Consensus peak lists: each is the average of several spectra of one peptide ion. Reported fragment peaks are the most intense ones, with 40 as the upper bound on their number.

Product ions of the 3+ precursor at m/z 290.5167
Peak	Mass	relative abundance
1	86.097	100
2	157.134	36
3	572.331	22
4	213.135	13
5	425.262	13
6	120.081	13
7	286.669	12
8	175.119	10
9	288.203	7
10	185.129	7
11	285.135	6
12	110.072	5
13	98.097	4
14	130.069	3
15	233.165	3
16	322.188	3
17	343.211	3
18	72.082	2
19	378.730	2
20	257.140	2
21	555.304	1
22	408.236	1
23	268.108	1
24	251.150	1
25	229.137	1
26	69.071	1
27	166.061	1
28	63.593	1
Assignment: LAIFHLR
Assignment confidence: 99%
Formula: C42H68N12O8
Monoisotopic mass: 868.5283 Da
Protein: Ribonucleoside-diphosphate reductase 1 subunit alpha (nrdA, P00452)
Organism: Escherichia coli
Stretches of unproven order: none
What each peak is: immonium L/I 86.097, immonium H 110.072, immonium F 120.081, a2 157.134, y1 175.119, b2 185.129, y3^2 213.135, internal HL 251.150, internal FH-28 257.140, internal FH 285.135, y4^2 286.669, y2 288.203, y5^2 343.211, y6^2 378.730, y3-17 408.236, y3 425.262, y4-17 555.304, y4 572.331

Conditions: The sample was prepared from Escherichia coli. Fragmentation: HCD.